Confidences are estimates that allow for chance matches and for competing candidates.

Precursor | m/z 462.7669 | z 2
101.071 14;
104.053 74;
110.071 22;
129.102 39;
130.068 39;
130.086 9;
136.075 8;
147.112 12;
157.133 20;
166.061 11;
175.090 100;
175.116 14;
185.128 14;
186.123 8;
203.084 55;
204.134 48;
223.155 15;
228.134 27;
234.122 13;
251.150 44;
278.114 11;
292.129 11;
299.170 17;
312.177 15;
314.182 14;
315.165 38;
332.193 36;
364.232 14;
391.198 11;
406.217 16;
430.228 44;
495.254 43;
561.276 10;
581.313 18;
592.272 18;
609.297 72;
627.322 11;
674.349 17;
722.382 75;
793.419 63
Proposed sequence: ALLLSDHR
Est. probability: 0.70
Other possibilities: ALLEFFGK 0.10
More than one sequence is compatible with the scan.
Precursor neutral mass: 923.519 Da
Fragment annotation (best match):
- 722.382: y6-H2O+
- 110.071: Imm-H
- 157.133: a2+
- 312.177: y2+
- 185.128: b2+
- 175.116: y1+
- 627.322: y5+

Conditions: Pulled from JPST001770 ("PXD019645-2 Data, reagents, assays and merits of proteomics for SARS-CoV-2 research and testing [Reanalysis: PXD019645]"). Proteins were subjected to digestion with trypsin. The instrument used was Orbitrap Fusion Lumos.